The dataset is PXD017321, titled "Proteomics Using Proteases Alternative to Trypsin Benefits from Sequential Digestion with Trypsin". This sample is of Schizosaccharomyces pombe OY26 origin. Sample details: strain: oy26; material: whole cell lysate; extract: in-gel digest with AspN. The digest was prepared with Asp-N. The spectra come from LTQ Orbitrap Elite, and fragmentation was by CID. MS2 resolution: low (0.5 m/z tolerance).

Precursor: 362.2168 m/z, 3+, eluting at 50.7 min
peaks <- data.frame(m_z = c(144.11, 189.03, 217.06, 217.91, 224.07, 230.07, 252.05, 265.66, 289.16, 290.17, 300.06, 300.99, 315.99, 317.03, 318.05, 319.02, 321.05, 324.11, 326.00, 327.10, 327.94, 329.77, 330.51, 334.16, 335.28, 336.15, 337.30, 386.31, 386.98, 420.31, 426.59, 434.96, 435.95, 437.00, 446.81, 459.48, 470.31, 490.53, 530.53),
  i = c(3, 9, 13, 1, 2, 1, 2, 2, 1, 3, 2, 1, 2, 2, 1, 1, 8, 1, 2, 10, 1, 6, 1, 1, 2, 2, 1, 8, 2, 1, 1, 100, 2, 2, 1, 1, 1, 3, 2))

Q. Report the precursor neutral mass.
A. 1083.629 Da. Working: subtract the proton mass 1.00728 from the m/z, then multiply by 3.

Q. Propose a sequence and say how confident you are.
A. DTPIQAAKLK
Posterior probability: 99%

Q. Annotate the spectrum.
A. 189.03 is a2, 217.06 is b2, 329.77 is y6++, 386.31 is y7++, 434.96 is y8++

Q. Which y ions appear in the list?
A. y6, y7 and y8.

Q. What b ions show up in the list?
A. b2.

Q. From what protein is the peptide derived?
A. PDZ domain-containing protein C23G3.12c (SPAC23G3.12c, Q9P7S1), residues 612 to 621.